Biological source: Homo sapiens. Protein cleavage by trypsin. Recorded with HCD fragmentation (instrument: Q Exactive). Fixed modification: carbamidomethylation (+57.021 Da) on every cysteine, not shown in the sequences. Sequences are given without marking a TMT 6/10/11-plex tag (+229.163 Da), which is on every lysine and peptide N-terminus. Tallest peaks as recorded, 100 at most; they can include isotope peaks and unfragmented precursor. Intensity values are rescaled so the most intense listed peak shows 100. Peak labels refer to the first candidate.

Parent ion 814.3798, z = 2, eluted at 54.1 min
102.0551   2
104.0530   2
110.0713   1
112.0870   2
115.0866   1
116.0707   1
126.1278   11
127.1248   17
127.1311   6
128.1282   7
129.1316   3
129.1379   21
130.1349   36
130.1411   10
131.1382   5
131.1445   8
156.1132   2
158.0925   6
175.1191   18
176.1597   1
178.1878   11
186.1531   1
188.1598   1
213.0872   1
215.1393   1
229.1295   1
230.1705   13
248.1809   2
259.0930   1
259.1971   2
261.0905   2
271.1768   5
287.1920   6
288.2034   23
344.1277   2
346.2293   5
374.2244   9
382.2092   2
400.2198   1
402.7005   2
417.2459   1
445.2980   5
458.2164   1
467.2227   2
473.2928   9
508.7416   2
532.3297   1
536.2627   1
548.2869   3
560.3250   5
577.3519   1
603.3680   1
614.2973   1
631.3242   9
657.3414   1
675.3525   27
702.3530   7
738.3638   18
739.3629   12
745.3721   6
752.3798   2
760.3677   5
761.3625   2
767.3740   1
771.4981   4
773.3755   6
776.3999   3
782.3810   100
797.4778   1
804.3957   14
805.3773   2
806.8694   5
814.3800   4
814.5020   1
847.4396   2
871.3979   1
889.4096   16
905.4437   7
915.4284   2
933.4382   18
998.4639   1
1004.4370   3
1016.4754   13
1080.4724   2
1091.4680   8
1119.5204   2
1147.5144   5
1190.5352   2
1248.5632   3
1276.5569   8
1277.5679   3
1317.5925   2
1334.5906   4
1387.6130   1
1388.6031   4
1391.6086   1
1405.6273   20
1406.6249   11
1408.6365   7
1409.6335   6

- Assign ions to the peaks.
  * 175.1191 = y1 +R
* 288.2034 = y2 +L
* 417.2459 = y3 +E
* 548.2869 = y4 +M
* 287.1920 = b1 +G
* 374.2244 = b2 +S
* 473.2928 = b3 +V
* 560.3250 = b4 +S
* 675.3525 = b5 +D
* 804.3957 = b6 +E
* 933.4382 = b7 +E
* 1080.4724 = b8 +M(ox)
* 158.0925 = y1-NH3
* 271.1768 = y2-NH3
* 400.2198 = y3-NH3
* 631.3242 = y5-CH4SO
* 760.3677 = y6-CH4SO
* 889.4096 = y7-CH4SO
* 1004.4370 = y8-CH4SO
* 1091.4680 = y9-CH4SO
* 1190.5352 = y10-CH4SO
* 1277.5679 = y11-CH4SO
* 657.3414 = b5-H2O
* 915.4284 = b7-H2O
* 1016.4754 = b8-CH4SO
* 1147.5144 = b9-CH4SO
* 1276.5569 = b10-CH4SO
* 259.1971 = a1
* 346.2293 = a2
* 445.2980 = a3
* 532.3297 = a4
* 776.3999 = a6
* 905.4437 = a7
* 782.3810 = prec-CH4SO^2
* 805.3773 = prec-H2O^2
* 814.3800 = prec^2
* 102.0551 = Imm-E
* 104.0530 = Imm-M
* 112.0870 = Imm-R-NH3
* 230.1705 = intact tag
* 126.1278 = reporter ion
* 127.1248 = reporter ion
* 127.1311 = reporter ion
* 128.1282 = reporter ion
* 129.1316 = reporter ion
* 129.1379 = reporter ion
* 130.1349 = reporter ion
* 130.1411 = reporter ion
* 131.1382 = reporter ion
* 131.1445 = reporter ion

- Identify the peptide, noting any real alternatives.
  1. GSVSDEEM(ox)MELR (99%)

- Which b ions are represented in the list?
  b1, b2, b3, b4, b5, b6, b7 and b8.

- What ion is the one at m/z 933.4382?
  Ion: b7. m/z: 933.4382. Corresponds to the first 7 residues (GSVSDEE), charge 1+.

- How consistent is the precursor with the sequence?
  Computed m/z 814.3789, giving +1.1 ppm error.

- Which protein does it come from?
  Plastin-2 (LCP1, P13796), residues 4 to 15.